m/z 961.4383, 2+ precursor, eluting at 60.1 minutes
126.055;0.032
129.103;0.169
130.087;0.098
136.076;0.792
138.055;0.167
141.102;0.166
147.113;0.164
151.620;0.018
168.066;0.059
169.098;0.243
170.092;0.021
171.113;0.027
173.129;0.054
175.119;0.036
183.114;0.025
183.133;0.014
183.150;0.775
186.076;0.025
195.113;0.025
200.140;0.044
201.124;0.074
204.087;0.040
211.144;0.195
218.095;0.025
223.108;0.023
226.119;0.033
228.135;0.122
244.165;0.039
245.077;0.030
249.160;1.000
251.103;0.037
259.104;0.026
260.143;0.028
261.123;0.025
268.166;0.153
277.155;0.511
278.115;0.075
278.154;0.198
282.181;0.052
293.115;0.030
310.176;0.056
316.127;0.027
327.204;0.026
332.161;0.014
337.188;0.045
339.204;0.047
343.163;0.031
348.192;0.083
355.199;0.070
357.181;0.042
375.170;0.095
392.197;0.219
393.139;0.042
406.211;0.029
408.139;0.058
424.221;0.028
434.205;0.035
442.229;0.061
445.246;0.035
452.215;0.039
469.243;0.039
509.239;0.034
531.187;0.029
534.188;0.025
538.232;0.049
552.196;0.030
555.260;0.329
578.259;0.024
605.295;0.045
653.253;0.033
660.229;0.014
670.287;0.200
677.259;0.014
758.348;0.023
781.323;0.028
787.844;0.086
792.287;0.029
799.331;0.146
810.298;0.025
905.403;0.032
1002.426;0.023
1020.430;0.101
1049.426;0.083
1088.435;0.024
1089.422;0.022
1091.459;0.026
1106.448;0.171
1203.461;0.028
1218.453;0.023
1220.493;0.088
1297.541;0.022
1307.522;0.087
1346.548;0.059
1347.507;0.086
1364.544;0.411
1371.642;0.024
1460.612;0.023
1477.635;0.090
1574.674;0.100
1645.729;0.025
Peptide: YIAPIGSNGSYEDYNMK [99%]
Modifications: none
Molecular formula: C85H124N20O29S
Share of listed intensity explained: 80%
Backbone bonds with an ion: 14 of 16
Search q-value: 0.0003
Protein's organism: Treponema denticola
Neutral mass: 1920.862 Da
Residues the ladder does not order: Y1-I2, S10-Y11
Fragment assignments: 129.103 = y(1)-H2O, 130.087 = y(1)-NH3, 136.076 = Imm-Y, 141.102 = AP-CO internal, 147.113 = y(1), 169.098 = AP internal, 171.113 = IG internal, 183.150 = PI-CO internal, 211.144 = PI internal, 223.108 = SY-CO internal, 245.077 = ED internal, 249.160 = a(2), 251.103 = SY internal, 259.104 = GSN internal, 260.143 = y(2)-H2O, 268.166 = PIG internal, 277.155 = b(2), 278.115 = YN internal, 278.154 = y(2), 282.181 = IAP internal, 293.115 = YE internal, 316.127 = GSNG internal, 339.204 = APIG internal, 348.192 = b(3), 355.199 = PIGS internal, 375.170 = y(3)-NH3, 392.197 = y(3), 393.139 = DYN internal, 408.139 = YED internal, 445.246 = b(4), 469.243 = PIGSN internal, 538.232 = y(4)-NH3, 555.260 = y(4), 670.287 = y(5), 781.323 = y(6)-H2O, 787.844 = y(14)^2, 799.331 = y(6), 1049.426 = y(8), 1088.435 = y(9)-H2O, 1089.422 = y(9)-NH3, 1106.448 = y(9), 1203.461 = y(10)-NH3, 1220.493 = y(10), 1307.522 = y(11), 1347.507 = y(12)-NH3, 1364.544 = y(12), 1460.612 = y(13)-NH3, 1477.635 = y(13), 1574.674 = y(14), 1645.729 = y(15)

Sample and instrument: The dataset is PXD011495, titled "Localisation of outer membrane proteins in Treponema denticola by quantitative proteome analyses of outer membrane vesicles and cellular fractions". Material from Treponema denticola ATCC 35405 was analysed. Recorded for this sample: strain: ATCC 35405. Protease for the digest: trypsin. Measured on Q Exactive (HCD).